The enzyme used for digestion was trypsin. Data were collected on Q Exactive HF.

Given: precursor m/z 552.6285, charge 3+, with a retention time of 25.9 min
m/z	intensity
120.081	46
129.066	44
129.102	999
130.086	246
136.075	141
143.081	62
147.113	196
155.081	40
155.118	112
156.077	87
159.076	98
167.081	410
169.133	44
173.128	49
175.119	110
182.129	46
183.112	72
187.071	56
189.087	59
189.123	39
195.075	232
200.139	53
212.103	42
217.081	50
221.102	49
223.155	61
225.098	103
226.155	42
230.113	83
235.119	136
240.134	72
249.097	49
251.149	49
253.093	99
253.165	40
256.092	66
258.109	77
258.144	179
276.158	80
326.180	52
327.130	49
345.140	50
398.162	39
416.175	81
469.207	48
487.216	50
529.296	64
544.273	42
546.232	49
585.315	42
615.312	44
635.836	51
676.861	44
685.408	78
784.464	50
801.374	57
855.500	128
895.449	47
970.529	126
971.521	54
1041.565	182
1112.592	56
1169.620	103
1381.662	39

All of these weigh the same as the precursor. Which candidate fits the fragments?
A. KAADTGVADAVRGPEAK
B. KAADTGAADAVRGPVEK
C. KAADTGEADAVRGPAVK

B - KAADTGAADAVRGPVEK.

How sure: 0.99
Annotated peaks: 129.102 = y1-H2O, 130.086 = y1-NH3, 147.113 = y1, 182.129 = b2-H2O, 183.112 = b2-NH3, 200.139 = b2, 212.103 = int TGA-H2O, 230.113 = int TGA, 253.165 = b3-H2O, 258.109 = int AAD, 258.144 = y2-H2O, 276.158 = y2, 345.140 = int ADTG, 529.296 = y5, 544.273 = b6, 585.315 = y12^2+, 615.312 = b7, 635.836 = y13^2+, 685.408 = y6, 784.464 = y7, 801.374 = b9, 855.500 = y8, 970.529 = y9, 1041.565 = y10, 1112.592 = y11, 1169.620 = y12